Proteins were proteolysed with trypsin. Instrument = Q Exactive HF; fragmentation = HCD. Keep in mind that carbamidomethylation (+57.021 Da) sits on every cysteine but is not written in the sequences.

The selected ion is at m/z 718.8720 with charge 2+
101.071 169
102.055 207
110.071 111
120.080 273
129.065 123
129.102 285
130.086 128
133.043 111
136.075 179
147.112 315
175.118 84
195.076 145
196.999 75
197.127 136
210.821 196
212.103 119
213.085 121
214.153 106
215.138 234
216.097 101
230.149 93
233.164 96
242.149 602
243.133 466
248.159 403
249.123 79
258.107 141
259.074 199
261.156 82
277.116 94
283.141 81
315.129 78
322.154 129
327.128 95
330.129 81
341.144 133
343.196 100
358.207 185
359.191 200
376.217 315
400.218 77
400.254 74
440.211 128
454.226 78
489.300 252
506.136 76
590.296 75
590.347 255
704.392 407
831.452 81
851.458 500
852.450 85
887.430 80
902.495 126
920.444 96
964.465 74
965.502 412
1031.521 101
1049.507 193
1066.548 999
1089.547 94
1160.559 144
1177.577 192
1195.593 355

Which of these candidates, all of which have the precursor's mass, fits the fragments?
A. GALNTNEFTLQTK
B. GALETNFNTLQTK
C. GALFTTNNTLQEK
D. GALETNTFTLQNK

The answer is B. Looking at matched b and y ions, we get 8 for A, 12 for B, 5 for C and 8 for D.

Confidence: firm, 99%
Assigned peaks:
- a2, 101.071
- imm E, 102.055
- imm F, 120.080
- b2, 129.065
- y1-H2O, 129.102
- y1-NH3, 130.086
- y1, 147.112
- int. TL-H2O, 197.127
- a3, 214.153
- int. TL, 215.138
- int. TN, 216.097
- y2-H2O, 230.149
- b3, 242.149
- int. LE, 243.133
- y2, 248.159
- int. TLQ, 343.196
- y3-H2O, 358.207
- y3-NH3, 359.191
- y3, 376.217
- b5-H2O, 454.226
- y4, 489.300
- y5, 590.347
- y6, 704.392
- y7, 851.458
- y8, 965.502
- y9, 1066.548
- y10-H2O, 1177.577
- y10, 1195.593